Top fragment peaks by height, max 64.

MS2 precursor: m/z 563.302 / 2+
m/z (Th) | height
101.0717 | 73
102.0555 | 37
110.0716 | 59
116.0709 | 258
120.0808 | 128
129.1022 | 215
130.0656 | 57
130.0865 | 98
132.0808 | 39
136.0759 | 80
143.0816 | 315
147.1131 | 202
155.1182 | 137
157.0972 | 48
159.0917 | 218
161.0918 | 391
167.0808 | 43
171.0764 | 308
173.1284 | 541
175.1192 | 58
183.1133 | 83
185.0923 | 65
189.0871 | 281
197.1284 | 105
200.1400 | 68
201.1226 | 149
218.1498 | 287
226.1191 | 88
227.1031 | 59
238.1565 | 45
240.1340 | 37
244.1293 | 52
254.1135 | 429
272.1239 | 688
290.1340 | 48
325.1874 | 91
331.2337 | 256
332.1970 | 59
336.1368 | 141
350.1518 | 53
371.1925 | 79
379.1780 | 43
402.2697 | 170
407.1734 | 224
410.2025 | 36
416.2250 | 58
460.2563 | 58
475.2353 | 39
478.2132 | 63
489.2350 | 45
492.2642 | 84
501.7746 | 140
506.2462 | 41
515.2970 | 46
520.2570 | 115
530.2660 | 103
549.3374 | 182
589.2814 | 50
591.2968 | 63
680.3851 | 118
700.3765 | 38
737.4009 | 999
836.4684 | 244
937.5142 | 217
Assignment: STTVGMFALAK
Assignment confidence: 0.99
Modifications: none; Formula: C50H84N12O15S; Matched intensity: 59%; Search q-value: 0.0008; Source protein: Tr-type G domain-containing protein (H312_02492, A0A059EYL3); Protein positions: 25-35
Labelled peaks: 147.11: y1; 218.15: y2; 331.23: y3; 402.27: y4; 549.34: y5; 680.39: y6; 737.40: y7; 836.47: y8; 937.51: y9; 189.09: b2; 290.13: b3; 129.10: y1-H2O; 130.09: y1-NH3; 200.14: y2-H2O; 201.12: y2-NH3; 460.26: y9-H2O++; 171.08: b2-H2O; 272.12: b3-H2O; 371.19: b4-H2O; 161.09: a2; 157.10: internal VG; 332.20: internal FAL; 336.14: internal GMF; 350.15: internal MFA; 407.17: internal GMFA; 120.08: immonium F

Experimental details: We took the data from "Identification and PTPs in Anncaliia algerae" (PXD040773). Sample origin: Anncaliia algerae. Recorded for this sample: material: purified polar tubes from germinated spores; extract: total extract: 2.5% SDS with 100 mM DTT. Protease for the digest: trypsin. The instrument in this experiment was Q Exactive HF; ions were fragmented by HCD.